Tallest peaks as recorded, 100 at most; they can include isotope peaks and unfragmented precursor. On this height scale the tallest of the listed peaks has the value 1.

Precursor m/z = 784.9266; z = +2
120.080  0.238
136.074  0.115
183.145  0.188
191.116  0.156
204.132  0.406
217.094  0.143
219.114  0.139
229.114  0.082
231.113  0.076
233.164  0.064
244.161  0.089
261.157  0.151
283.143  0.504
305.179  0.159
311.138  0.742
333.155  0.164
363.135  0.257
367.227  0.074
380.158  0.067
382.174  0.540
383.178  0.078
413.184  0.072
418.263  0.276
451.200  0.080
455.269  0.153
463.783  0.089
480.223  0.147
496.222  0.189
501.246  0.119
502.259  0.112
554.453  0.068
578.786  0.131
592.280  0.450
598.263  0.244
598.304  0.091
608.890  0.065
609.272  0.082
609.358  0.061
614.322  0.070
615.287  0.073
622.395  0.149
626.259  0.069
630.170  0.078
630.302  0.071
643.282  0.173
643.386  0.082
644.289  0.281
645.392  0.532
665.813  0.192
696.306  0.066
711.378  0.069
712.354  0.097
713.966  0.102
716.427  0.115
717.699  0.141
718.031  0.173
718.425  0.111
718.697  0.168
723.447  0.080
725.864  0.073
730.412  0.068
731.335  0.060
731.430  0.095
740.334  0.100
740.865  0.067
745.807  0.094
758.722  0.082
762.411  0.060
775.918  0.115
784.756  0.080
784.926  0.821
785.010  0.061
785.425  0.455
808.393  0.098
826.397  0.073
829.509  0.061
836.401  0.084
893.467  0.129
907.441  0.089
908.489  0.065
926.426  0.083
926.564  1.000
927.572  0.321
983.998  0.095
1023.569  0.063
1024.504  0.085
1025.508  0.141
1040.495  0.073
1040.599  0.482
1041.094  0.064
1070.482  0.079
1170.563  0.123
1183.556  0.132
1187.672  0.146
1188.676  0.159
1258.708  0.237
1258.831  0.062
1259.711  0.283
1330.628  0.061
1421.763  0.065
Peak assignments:
204.132  y2+ +GK
305.179  y3+ +T
418.263  y4+ +L
645.392  y7+ +GGL
716.427  y8+ +A
829.509  y9+ +L
926.564  y10+ +P
463.783  y10++
1040.599  y11+ +N
1187.672  y12+ +F
1258.708  y13+ +A
1421.763  y14+ +Y
711.378  y14++
311.138  b2+ +FY
382.174  b3+ +A
643.282  b5+ +FN
740.334  b6+ +P
455.269  y10-NH3++
1023.569  y11-NH3+
626.259  b5-NH3+
836.401  b7-NH3+
907.441  b8-NH3+
283.143  a2+
615.287  a5+
775.918  precursor-H2O++
784.926  precursor++
333.155  internal AFN
120.080  imm F
136.074  imm Y
383.178  b3+ isotope
785.425  precursor++ isotope
927.572  y10+ isotope
1188.676  y12+ isotope
1259.711  y13+ isotope
Sequences that fit:
#1 FYAFNPLAGGLLTGK, probability 99%
PTMs: none; Theoretical neutral mass: 1567.8399 Da; Explained intensity: 55%; Cleavages seen: 11 of 14; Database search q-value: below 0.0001; Protein: Aldo-keto reductase family 7 member A3 (AKR7A3, O95154); Protein positions: 194-208; Order not fixed by the main ion series: G9-L11, G14-K15

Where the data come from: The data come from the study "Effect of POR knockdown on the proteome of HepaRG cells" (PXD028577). Species sampled: Homo sapiens. Recorded for this sample: strain: HepaRG; material: differentiated HepaRG cells. Peptides were produced with trypsin as the protease. These spectra were measured on 6550 iFunnel Q-TOF LC/MS.